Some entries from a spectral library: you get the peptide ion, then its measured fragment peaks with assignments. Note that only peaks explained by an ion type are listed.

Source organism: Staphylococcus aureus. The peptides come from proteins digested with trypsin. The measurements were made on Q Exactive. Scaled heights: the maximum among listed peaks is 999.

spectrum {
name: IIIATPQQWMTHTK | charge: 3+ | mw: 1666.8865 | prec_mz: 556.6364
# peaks
1156.553 | 999 = y9; 199.180 | 510 = a2; 1257.600 | 238 = y10; 803.385 | 217 = y6; 227.175 | 216 = b2; 931.443 | 164 = y7; 1138.544 | 126 = y9-H2O; 185.128 | 115 = int. IA; 226.118 | 113 = int. PQ; 486.266 | 111 = y4
1239.589 | 104 = y10-H2O; 617.305 | 100 = y5; 354.176 | 82 = int. PQQ; 1441.721 | 78 = y12; 385.218 | 69 = y3; 248.160 | 61 = y2; 1310.627 | 53 = y11-H2O; 913.436 | 52 = y7-H2O; 1423.708 | 51 = y12-H2O; 1059.501 | 50 = y8
286.175 | 48 = int. IAT; 1328.641 | 48 = y11; 1042.475 | 47 = y8-NH3; 367.207 | 34 = y3-H2O; 1041.490 | 34 = y8-H2O; 239.113 | 33 = int. TH; 157.133 | 32 = int. IA-CO; 173.092 | 30 = int. AT; 468.257 | 28 = y4-H2O; 785.380 | 26 = y6-H2O
309.154 | 25 = y5^2+; 159.091 | 25 = immonium W; 399.258 | 24 = int. IIAT; 147.112 | 24 = y1; 198.123 | 23 = int. PQ-CO; 599.294 | 22 = y5-H2O; 671.294 | 22 = int. PQQWM; 512.343 | 21 = b5; 298.212 | 19 = int. IIA; 268.165 | 19 = int. IAT-H2O
129.102 | 18 = y1-H2O; 540.253 | 18 = int. PQQW
}
Chance of being right: 0.99

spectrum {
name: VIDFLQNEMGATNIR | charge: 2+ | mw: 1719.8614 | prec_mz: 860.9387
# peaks
631.350 | 999 = y6; 1133.535 | 999 = y10; 1005.479 | 952 = y9; 328.185 | 788 = b3; 762.390 | 676 = y7; 475.254 | 517 = b4; 1246.620 | 424 = y11; 891.433 | 421 = y8; 185.164 | 332 = a2; 503.293 | 316 = y4
213.160 | 298 = b2; 1115.522 | 262 = y10-H2O; 376.186 | 259 = int. IDF; 1508.720 | 245 = y13; 228.134 | 217 = int. NI; 447.260 | 185 = a4; 588.339 | 185 = b5; 235.108 | 156 = int. DF-CO; 120.081 | 139 = immonium F; 263.102 | 138 = int. DF
574.332 | 135 = y5; 200.139 | 132 = int. NI-CO; 175.119 | 113 = y1
}
Chance of being right: 0.99